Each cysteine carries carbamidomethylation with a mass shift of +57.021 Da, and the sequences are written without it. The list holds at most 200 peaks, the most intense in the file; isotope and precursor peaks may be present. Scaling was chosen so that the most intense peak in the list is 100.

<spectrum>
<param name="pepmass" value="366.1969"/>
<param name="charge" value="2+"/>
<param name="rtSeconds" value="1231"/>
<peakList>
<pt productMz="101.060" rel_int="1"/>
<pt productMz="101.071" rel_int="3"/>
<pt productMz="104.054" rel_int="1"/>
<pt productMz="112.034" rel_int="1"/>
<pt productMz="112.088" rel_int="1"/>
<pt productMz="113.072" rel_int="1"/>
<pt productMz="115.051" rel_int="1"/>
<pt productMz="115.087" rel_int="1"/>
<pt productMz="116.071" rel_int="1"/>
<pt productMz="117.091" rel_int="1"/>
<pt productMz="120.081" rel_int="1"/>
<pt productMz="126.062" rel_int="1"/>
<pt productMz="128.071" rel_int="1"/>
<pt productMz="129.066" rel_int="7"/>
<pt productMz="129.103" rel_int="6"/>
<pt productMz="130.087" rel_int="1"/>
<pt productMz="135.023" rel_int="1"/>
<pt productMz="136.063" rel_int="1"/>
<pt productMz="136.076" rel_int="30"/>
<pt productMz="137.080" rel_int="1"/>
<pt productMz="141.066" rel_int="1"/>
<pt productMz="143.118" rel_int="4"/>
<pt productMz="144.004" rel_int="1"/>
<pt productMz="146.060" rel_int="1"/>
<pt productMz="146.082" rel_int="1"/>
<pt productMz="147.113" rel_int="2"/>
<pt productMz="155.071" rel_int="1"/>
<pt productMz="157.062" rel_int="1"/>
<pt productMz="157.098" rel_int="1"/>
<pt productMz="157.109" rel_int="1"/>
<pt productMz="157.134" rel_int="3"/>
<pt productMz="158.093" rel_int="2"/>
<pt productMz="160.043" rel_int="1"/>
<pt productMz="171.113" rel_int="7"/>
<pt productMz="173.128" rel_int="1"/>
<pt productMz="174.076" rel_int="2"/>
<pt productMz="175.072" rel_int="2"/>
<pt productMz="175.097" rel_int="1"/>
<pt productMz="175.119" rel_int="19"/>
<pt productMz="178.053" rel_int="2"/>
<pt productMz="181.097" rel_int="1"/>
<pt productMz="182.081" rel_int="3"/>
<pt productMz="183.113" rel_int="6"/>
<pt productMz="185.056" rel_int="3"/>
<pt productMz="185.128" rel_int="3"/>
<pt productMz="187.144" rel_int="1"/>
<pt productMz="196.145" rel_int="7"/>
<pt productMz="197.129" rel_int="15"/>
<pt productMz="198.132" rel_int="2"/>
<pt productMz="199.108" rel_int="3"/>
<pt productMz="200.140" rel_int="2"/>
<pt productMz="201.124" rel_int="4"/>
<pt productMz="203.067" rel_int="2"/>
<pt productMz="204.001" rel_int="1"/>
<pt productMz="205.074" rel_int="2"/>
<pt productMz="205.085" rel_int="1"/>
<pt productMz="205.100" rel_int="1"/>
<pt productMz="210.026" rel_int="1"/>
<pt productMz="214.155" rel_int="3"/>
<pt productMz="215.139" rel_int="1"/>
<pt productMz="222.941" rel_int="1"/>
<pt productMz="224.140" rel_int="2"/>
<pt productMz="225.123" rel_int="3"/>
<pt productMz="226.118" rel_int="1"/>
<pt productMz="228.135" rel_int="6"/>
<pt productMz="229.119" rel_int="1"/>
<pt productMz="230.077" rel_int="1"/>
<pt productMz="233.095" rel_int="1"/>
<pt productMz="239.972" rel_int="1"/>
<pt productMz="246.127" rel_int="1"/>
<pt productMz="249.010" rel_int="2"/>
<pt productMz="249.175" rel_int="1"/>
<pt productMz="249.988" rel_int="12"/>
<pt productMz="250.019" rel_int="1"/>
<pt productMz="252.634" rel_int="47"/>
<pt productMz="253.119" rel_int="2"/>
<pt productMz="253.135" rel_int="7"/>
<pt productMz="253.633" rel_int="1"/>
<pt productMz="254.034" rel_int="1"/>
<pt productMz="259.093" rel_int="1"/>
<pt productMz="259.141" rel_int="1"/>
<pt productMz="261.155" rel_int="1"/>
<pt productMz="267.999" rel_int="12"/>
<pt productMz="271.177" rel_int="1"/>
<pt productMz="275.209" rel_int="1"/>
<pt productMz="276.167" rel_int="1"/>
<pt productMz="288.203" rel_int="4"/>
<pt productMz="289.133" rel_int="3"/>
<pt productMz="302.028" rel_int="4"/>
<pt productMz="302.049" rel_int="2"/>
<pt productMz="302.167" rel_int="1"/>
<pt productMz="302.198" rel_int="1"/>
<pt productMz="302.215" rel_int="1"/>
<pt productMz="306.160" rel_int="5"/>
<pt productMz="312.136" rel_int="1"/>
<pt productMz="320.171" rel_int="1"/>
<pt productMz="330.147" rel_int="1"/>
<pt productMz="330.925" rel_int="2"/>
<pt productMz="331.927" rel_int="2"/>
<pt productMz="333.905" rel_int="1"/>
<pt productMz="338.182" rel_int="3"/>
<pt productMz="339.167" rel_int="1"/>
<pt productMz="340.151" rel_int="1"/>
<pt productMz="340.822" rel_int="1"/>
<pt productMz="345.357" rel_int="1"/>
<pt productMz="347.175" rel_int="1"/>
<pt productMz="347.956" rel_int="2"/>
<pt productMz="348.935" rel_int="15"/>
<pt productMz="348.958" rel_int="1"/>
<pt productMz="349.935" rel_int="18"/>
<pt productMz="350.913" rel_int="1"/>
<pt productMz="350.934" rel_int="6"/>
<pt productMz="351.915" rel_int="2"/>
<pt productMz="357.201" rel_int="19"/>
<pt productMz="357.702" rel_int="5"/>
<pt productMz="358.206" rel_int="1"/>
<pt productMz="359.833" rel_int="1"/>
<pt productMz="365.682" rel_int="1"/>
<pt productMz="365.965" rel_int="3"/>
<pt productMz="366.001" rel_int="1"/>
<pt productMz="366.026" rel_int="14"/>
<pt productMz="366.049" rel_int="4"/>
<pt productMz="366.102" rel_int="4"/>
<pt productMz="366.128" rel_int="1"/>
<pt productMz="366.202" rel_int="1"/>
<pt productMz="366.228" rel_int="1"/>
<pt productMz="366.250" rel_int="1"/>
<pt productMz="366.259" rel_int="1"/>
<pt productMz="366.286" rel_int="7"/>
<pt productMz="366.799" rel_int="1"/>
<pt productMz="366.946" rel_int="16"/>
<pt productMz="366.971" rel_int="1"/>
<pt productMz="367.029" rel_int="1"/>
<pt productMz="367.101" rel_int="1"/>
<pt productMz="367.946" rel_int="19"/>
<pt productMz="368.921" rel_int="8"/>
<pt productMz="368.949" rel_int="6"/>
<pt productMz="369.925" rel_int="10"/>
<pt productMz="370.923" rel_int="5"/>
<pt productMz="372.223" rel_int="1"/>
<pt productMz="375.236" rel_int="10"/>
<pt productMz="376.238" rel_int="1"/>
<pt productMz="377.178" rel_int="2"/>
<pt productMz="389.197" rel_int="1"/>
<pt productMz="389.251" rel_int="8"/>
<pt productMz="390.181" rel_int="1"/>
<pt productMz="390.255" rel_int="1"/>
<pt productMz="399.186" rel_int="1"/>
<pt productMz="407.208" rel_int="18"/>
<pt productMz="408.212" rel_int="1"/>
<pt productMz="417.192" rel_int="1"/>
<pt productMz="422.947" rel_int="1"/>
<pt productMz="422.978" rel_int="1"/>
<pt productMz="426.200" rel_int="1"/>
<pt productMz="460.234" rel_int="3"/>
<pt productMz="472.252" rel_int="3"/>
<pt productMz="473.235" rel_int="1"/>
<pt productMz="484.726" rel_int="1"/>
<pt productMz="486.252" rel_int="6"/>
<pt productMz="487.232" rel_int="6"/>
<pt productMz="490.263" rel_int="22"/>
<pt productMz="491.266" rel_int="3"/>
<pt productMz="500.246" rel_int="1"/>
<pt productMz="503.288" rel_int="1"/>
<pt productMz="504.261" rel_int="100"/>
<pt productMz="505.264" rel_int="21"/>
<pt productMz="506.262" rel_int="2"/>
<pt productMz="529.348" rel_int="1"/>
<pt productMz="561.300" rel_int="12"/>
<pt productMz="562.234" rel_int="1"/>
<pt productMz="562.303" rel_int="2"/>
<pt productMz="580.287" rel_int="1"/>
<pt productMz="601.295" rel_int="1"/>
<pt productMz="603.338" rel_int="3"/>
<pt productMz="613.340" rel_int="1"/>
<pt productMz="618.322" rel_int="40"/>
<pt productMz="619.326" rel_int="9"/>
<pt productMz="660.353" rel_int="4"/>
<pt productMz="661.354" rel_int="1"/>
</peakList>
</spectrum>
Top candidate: AGVPTMR (99%)
PTMs: none
Formula: C30H54N10O9S
Calculated monoisotopic mass: 730.3796 Da
Share of listed intensity explained: 34%
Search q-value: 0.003
From protein: Surfeit locus protein 4 (SURF4, O15260)
Organism: Homo sapiens
Order not shown by the fragments: none
Annotated peaks:
- a2, 101.071
- immonium M, 104.054
- immonium R-NH3, 112.088
- b2, 129.066
- y1-H2O, 157.109
- y1-NH3, 158.093
- y1, 175.119
- a3, 200.140
- b3, 228.135
- y4(2+), 252.634
- y4(2+)+i, 253.135
- y2-NH3, 289.133
- y5(2+), 302.167
- y2, 306.160
- int PTM-H2O, 312.136
- int PTM, 330.147
- y3-H2O, 389.197
- y3-NH3, 390.181
- y3, 407.208
- y3+i, 408.212
- y4-H2O, 486.252
- y4-NH3, 487.232
- y4, 504.261
- y4+i, 505.264
- y6, 660.353
- y6+i, 661.354

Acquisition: Organism(s): Homo sapiens. Conditions of this sample: strain: NB4; material: cells; extract: neutravidin pulldown of biotinylated proteins; method: BioID, label-free DDA, Q Exactive HF-X. Digestion: trypsin. Ion dissociation was performed by HCD.